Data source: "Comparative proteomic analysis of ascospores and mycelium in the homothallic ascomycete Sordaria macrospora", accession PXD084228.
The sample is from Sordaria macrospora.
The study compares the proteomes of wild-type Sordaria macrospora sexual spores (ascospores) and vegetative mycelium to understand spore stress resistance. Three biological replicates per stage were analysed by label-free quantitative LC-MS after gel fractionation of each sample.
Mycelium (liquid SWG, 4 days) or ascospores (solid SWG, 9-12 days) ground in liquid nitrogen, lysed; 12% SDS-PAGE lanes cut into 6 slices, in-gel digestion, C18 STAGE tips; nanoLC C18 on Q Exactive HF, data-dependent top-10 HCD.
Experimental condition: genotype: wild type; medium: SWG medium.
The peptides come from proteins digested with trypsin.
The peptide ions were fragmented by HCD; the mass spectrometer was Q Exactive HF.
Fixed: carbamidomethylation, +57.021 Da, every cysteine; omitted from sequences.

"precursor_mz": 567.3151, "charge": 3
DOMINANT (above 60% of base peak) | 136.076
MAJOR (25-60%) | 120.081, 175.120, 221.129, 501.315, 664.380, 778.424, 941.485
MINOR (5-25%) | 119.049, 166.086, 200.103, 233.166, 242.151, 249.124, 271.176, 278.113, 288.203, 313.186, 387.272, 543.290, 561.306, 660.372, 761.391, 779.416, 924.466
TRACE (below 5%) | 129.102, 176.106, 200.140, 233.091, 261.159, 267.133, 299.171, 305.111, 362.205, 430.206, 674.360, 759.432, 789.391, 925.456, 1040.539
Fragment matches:
120.081 imm. F
136.076 imm. Y
175.120 y1+
200.103 int. QA
221.129 a2+
233.166 int. FI-CO
242.151 int. IQ
249.124 b2+
261.159 int. FI
271.176 y2-NH3+
278.113 int. YN
288.203 y2+
299.171 int. QAV
313.186 int. IQA
362.205 b3+
387.272 y3+
501.315 y4+
543.290 b5-H2O+
561.306 b5+
660.372 b6+
664.380 y5+
759.432 b7+
761.391 y6-NH3+
778.424 y6+
924.466 y7-NH3+
941.485 y7+
1040.539 y8+
Rank 1: TFIQAVVYNYNVLR (prob. 0.99)
Modifications: none; Monoisotopic mass: 1698.9093 Da; Error: +8.3 ppm; Explained intensity: 90%; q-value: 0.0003; From protein: Obg-like ATPase 1 (SMACR_04940, A0A8S8ZFH1); Location: 550-563; Measured neutral mass: 1698.923 Da; Residues whose order the peaks leave open: T1-F2, Q4-A5